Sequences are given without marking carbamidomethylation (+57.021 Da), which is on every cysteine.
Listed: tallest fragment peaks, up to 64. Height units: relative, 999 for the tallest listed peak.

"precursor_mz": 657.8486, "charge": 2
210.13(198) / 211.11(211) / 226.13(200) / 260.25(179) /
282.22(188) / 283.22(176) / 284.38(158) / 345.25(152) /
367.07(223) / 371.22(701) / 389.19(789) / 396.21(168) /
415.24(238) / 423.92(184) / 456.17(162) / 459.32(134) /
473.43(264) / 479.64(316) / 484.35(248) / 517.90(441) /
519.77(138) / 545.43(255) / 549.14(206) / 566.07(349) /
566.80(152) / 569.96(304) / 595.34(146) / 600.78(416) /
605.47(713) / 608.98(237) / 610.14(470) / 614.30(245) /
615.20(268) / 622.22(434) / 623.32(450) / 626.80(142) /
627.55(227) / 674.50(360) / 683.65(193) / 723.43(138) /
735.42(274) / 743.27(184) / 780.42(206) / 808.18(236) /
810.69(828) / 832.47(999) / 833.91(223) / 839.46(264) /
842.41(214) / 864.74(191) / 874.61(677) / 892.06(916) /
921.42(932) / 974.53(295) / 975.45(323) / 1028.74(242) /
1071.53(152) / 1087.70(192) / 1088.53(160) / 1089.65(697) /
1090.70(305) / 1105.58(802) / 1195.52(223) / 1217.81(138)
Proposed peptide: (+27.99)-AKIDQNVEELK (60%); else AK(+27.99)IDQNVEELK (30%)
From protein: Apolipoprotein A-IV (APOA4, P06727)
Position in protein: 188-198
Fragment ions for the leading candidate: b2-H2O 210.13 | b2-NH3 211.11 | y2 260.25 | y3 389.19 | b4 456.17 | b7-NH3 780.42 | y7-NH3 842.41 | y8 974.53 | y9 1087.70 | y9 isotope 1088.53

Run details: Sample: Homo sapiens. Plasma proteomics of human participants challenged with wild-type toxigenic or toxin-negative Salmonella Typhi, compared with uninfected baseline samples. The study asks which host proteins are released in response to typhoid toxin during bacteraemia. Recorded for this sample: material: blood plasma, immunodepleted of 14 abundant proteins. Peptides were produced with trypsin as the protease. MS2 spectra: CID, acquired on LTQ Orbitrap Elite. The fragment scans are low resolution (about ±0.5 m/z).